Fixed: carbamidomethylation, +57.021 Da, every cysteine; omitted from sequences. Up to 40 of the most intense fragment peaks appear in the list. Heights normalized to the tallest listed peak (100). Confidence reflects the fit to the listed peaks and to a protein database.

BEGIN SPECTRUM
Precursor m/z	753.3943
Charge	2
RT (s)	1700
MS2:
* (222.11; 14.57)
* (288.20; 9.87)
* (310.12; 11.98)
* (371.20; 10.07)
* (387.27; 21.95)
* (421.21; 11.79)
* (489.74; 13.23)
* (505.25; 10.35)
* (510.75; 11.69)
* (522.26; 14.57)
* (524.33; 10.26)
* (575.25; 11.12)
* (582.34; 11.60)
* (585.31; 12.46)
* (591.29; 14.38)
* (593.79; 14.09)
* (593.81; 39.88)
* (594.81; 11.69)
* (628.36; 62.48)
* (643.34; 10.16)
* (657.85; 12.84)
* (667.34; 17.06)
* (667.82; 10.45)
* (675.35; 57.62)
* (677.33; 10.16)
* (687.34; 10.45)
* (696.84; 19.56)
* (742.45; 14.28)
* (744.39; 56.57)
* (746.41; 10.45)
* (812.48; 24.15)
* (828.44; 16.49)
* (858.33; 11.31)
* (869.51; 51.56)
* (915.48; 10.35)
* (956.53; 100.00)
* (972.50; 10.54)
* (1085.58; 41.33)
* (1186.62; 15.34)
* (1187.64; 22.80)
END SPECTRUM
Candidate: GVYTESGAIRPMPK
ID confidence: very high
Mods: none | Formula: C66H108N18O20S | Explained intensity: 56% | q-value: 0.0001 | Precursor neutral mass: 1504.774 Da | Order taken from the database: G1-V2, A8-I9, R10-K14
Matched peaks: 956.53: y9, 628.36: y5, 675.35: y12²⁺, 744.39: precursor-H2O²⁺, 869.51: y8, 1085.58: y10, 593.81: y11²⁺, 812.48: y7, 1186.62: y11, 585.31: y11-NH3²⁺, 421.21: b4

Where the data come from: The sample is from Adineta vaga. Conditions of this sample: material: whole animal soluble protein extract. Peptides were generated by digestion with trypsin. Instrument | timsTOF Pro.